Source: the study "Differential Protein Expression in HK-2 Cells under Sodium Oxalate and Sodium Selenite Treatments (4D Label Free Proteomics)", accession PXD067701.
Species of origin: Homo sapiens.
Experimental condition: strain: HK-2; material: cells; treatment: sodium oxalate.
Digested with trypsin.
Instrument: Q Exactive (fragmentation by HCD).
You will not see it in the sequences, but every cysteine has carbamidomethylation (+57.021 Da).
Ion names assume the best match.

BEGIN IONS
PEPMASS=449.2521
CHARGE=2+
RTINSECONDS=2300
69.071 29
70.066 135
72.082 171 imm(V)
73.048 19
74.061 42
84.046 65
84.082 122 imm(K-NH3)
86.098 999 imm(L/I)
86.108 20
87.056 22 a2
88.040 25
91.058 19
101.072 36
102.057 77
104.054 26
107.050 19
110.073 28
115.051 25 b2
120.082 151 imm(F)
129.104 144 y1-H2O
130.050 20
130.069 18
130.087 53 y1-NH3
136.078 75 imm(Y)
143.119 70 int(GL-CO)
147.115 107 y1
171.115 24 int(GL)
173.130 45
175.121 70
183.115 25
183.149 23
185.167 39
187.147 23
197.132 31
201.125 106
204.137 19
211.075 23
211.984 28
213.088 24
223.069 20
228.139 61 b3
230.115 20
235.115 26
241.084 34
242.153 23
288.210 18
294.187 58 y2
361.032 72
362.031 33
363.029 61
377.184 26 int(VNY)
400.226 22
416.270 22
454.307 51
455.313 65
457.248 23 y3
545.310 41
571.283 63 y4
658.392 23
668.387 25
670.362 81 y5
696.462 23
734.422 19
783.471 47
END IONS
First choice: GGLVNYFK 85%
PTMs: none
Formula: C43H64N10O11
Calculated monoisotopic mass: 896.4756 Da
Error: +15.6 ppm
Share of listed intensity explained: 58%
Bond coverage: 6 of 7
Source protein: Synaptosomal-associated protein 29 (SNAP29, O95721)
Protein's organism: Homo sapiens
Measured neutral mass: 896.490 Da
Specificity: one end was not made by the enzyme
Residues the ladder does not order: none